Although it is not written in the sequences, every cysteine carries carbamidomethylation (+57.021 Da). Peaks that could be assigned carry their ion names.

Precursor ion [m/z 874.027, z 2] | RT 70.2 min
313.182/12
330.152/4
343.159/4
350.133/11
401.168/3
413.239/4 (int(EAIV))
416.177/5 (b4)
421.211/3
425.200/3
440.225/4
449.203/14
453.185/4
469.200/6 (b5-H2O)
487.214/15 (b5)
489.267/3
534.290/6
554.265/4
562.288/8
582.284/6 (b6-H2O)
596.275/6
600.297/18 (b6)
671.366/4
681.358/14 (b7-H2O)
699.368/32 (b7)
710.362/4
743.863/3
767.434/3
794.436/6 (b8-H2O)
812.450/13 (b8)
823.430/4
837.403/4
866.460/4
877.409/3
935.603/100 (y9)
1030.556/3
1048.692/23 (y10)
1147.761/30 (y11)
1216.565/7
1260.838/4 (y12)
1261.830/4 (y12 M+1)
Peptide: SAQEAIVLPPLVALAVR
Est. probability: 90%
Theoretical neutral mass: 1746.0404 Da
Backbone bonds with an ion: 5 of 16
Observed mass: 1746.039 Da
Residues whose order the peaks leave open: S1-E4, P9-R17

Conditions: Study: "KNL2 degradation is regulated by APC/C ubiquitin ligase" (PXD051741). Sampled organism(s): Arabidopsis thaliana. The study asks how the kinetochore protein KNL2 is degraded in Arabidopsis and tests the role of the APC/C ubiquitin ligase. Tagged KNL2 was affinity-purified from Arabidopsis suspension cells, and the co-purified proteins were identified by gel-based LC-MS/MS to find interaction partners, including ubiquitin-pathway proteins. Experimental condition: extract: IgG bead affinity purification, in-gel tryptic digest. Digested with trypsin. MS/MS acquired on maXis.